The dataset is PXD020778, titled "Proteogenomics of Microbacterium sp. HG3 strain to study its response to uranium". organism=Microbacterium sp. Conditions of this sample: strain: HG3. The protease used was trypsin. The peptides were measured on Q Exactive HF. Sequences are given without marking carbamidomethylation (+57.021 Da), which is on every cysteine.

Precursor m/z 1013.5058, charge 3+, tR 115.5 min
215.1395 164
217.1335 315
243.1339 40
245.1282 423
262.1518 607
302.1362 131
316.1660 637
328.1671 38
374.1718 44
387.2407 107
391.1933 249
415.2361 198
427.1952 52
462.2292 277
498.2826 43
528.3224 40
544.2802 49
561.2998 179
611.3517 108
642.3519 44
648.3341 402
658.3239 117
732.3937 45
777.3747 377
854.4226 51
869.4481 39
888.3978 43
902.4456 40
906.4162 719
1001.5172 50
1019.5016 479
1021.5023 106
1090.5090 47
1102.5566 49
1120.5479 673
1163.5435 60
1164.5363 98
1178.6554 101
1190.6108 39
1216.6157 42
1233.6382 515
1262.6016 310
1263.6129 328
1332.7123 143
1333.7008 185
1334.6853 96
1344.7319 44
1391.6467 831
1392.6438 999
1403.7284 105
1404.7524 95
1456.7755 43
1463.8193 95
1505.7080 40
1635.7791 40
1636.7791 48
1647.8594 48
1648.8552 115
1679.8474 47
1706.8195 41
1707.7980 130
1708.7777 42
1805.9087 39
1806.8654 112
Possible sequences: {"SDVADFVGRDTVEPFAVLTLEESVAESR": 0.99}
Modifications: none | Monoisotopic mass: 3037.4880 Da | Intensity explained: 78% | Cleavages seen: 16 of 27 | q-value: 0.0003
Peak assignments: y(2) at 262.1518, y(3) at 391.1933, y(4) at 462.2292, y(5) at 561.2998, y(6) at 648.3341, y(7) at 777.3747, y(8) at 906.4162, y(9) at 1019.5016, y(10) at 1120.5479, y(11) at 1233.6382, y(12) at 1332.7123, y(13) at 1403.7284, y(15) at 1647.8594, b(3) at 302.1362, b(11) at 1163.5435, b(12) at 1262.6016, b(13) at 1391.6467, b(15) at 1635.7791, b(16) at 1706.8195, y(2)-NH3 at 245.1282, y(3)-NH3 at 374.1718, y(5)-NH3 at 544.2802, y(8)-H2O at 888.3978, y(11)-NH3 at 1216.6157, LT internal at 215.1395, LE internal at 243.1339, PFA internal at 316.1660, PFAV internal at 415.2361, PFAVL internal at 528.3224, b(12) M+1 at 1263.6129, b(13) M+1 at 1392.6438, b(15) M+1 at 1636.7791
Apparently also in the isolation window: AILAEYAHPLVTLAATMDEGADKAAELANA (3+), giving b(7) at 732.3937, b(8) at 869.4481, b(11) at 1178.6554, b(14) at 1463.8193